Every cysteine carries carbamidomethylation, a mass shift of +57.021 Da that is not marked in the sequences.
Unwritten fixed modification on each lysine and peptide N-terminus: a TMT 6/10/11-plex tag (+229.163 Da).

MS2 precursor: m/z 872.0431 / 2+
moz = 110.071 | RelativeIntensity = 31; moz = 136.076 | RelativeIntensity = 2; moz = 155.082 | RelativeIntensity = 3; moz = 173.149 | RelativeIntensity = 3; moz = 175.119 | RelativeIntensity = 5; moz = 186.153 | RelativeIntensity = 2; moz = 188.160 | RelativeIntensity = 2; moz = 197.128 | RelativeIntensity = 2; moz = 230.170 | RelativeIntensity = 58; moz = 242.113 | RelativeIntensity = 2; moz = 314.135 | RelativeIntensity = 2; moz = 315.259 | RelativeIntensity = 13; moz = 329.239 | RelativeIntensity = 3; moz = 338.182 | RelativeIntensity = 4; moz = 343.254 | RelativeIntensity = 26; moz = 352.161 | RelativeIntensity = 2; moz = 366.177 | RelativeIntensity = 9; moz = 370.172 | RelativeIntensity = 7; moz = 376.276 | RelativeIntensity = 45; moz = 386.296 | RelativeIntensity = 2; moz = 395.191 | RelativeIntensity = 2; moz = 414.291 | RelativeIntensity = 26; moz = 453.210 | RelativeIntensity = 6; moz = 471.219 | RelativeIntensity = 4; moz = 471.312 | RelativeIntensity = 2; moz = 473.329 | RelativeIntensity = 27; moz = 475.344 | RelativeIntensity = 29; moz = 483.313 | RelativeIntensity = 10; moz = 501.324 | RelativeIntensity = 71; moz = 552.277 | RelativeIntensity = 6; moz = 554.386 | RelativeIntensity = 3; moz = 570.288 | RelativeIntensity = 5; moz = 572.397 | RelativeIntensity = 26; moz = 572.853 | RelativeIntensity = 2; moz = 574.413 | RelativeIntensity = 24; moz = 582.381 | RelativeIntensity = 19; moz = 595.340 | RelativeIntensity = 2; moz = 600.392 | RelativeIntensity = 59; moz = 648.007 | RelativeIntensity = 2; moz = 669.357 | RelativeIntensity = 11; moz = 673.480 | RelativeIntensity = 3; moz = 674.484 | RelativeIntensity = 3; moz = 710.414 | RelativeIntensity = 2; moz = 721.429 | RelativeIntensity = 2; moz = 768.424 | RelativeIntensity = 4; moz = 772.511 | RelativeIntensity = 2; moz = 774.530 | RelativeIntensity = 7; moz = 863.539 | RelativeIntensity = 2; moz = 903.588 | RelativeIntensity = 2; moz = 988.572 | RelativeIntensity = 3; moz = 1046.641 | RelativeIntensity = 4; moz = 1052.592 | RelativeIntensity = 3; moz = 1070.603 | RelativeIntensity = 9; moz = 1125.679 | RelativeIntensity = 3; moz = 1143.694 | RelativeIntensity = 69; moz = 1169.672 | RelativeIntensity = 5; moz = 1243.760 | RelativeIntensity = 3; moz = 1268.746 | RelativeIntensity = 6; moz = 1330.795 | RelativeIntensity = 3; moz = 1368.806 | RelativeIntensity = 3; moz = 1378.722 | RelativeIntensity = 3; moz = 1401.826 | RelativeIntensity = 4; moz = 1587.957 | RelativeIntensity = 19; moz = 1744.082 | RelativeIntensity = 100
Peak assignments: {"376.28": "y1", "475.34": "y2", "574.41": "y3", "673.48": "y4", "774.53": "y5", "1046.64": "y8", "1143.69": "y9", "343.25": "b1", "414.29": "b2", "501.32": "b3", "600.39": "b4", "1070.60": "b9", "1169.67": "b10", "1268.75": "b11", "1125.68": "y9-H2O", "483.31": "b3-H2O", "582.38": "b4-H2O", "1052.59": "b9-H2O", "315.26": "a1", "386.30": "a2", "473.33": "a3", "572.40": "a4", "155.08": "int(PG)", "197.13": "int(VP)", "242.11": "int(PGS)", "370.17": "int(PGSQ)", "471.22": "int(PGSQT)", "570.29": "int(PGSQTV)", "230.17": "tag ion"}
Proposed sequence: LASVPGSQTVVVK (0.99)
Modifications: only the fixed ones
Elemental formula: C73[13C]8H141N17[15N]2O22
Protein: Podocalyxin (PODXL, O00592)
Organism: Homo sapiens
Measured neutral mass: 1742.072 Da

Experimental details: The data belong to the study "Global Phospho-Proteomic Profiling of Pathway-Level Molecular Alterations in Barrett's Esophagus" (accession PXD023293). Sample organism: Homo sapiens. Peptides were generated by digestion with trypsin. Run on Q Exactive HF-X. Where isotope peaks gave a fragment's charge, it was converted to its singly charged m/z.